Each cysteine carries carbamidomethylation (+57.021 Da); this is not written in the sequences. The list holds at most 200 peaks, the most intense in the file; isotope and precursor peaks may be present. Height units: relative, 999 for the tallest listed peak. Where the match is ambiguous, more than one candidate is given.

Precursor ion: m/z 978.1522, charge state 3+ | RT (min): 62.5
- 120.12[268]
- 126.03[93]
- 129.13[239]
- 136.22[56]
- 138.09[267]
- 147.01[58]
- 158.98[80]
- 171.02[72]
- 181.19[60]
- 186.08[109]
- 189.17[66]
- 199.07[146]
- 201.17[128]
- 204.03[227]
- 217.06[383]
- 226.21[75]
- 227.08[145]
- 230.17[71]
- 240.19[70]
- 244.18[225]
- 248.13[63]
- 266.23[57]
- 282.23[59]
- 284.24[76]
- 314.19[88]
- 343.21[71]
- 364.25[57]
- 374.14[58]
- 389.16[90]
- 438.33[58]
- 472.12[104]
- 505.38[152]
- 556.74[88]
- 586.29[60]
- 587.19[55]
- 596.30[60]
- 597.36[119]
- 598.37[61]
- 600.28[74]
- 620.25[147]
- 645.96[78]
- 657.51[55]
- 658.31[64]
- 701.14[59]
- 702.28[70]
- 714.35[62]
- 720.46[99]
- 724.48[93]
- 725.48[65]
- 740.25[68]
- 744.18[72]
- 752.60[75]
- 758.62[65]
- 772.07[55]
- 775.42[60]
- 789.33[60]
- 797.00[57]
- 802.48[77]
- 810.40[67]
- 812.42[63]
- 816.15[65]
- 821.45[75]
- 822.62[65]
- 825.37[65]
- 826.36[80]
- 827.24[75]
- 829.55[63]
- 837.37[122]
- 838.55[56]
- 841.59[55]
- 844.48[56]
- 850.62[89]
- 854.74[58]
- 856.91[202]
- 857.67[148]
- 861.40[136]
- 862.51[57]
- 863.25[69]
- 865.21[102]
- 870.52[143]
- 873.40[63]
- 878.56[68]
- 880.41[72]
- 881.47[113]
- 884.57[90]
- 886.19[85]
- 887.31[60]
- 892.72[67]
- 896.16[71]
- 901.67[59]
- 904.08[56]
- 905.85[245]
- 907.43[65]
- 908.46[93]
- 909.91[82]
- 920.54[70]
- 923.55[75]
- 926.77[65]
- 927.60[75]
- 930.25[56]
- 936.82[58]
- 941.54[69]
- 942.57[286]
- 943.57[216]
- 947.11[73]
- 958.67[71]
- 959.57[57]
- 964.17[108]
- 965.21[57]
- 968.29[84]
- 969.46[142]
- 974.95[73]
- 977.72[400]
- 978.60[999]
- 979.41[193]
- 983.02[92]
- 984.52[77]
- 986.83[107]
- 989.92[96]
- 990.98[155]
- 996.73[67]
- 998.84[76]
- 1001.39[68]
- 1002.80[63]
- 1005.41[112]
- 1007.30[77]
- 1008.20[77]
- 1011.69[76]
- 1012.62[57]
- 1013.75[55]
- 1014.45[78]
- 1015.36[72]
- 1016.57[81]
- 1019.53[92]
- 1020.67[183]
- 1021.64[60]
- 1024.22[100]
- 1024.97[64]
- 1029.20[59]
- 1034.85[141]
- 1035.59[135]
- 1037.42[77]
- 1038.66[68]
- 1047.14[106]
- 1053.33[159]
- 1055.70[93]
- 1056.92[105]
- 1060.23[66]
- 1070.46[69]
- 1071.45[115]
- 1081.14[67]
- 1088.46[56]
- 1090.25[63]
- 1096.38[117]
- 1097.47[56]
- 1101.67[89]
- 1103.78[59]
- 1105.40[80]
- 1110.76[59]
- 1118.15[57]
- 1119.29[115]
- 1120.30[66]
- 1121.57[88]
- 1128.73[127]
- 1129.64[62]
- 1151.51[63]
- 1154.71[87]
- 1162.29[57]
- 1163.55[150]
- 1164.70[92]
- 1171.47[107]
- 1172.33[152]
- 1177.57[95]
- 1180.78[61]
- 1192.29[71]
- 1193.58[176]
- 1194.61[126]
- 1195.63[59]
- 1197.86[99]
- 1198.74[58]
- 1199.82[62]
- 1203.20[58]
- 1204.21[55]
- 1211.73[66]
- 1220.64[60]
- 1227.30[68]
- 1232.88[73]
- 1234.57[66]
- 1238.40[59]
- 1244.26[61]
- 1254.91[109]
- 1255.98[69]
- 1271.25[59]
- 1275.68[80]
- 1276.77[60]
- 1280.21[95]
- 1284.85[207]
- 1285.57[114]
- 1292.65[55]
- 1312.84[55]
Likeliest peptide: SEFPESWLWNVEDLKEPPKN[Deamidated]GISTK selected as M+1
Probability: 0.65
Runners-up: SEFPESWLWN[Deamidated]VEDLKEPPKN[Deamidated]GISTK (0.10); none of these (0.25)
Peak labels, assuming the first: 147.01 is y1; 248.13 is y2; 505.38 is y5; 620.25 is y6; 942.57 is y9; 1071.45 is y10; 1199.82 is y11; 1312.84 is y12; 1284.85 is y22²⁺; 856.91 is y22³⁺; 905.85 is y23³⁺; 217.06 is b2; 364.25 is b3; 863.25 is b7; 129.13 is y1-H2O; 120.12 is imm(F); 158.98 is imm(W); 943.57 is y9 13C

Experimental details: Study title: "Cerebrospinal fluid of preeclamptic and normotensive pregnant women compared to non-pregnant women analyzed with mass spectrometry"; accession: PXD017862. The material is from Homo sapiens. CSF (1 mL) taken before anesthetic administration, centrifuged within one hour, stored at -80 °C; label-free LC-MS/MS on an Orbitrap Fusion Lumos. Conditions of this sample: material: cerebrospinal fluid; clinical group: non-pregnant. Proteins were digested with trypsin. Fragmentation by HCD; spectra measured on Orbitrap Fusion Lumos. Fragment m/z values are accurate only to about 0.5.